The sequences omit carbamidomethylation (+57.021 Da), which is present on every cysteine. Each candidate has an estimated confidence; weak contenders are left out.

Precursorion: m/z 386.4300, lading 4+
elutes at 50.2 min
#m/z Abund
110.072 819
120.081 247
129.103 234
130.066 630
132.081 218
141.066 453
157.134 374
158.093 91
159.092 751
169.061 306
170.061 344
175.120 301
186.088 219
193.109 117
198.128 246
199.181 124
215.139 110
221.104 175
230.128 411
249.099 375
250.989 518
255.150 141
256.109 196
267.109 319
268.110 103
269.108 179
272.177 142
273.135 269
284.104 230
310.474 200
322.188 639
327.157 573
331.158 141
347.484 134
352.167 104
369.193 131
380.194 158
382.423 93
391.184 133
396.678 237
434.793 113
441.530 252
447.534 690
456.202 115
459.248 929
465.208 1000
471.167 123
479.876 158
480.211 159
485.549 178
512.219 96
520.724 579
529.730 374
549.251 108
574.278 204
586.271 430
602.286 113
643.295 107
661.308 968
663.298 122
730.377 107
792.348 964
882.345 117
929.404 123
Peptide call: ANWLEHMSDHFR
Assignment confidence: confident
Mods: none
Theoretical neutral mass: 1541.6834 Da
Protein's organism: Homo sapiens
Neutral mass: 1541.691 Da
Residues the ladder does not order: A1-N2
Assignments: 110.072 Imm-H | 120.081 Imm-F | 158.093 a(2) | 159.092 Imm-W | 169.061 b(2)-NH3 | 175.120 y(1) | 186.088 b(2) | 230.128 y(3)++ | 249.099 internal EH-H2O | 267.109 internal EH | 269.108 internal HM | 310.474 y(7)+++ | 322.188 y(2) | 331.158 y(5)++ | 380.194 internal LEH | 391.184 y(9)+++ | 396.678 y(6)++ | 456.202 y(7)-H2O++ | 459.248 y(3) | 465.208 y(7)++ | 471.167 internal HMSD | 520.724 y(8)-H2O++ | 529.730 y(8)++ | 574.278 y(4) | 586.271 y(9)++ | 643.295 y(5)-H2O | 661.308 y(5) | 792.348 y(6) | 929.404 y(7)

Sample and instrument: Material from Homo sapiens was analysed. The experiment used HCD for fragmentation.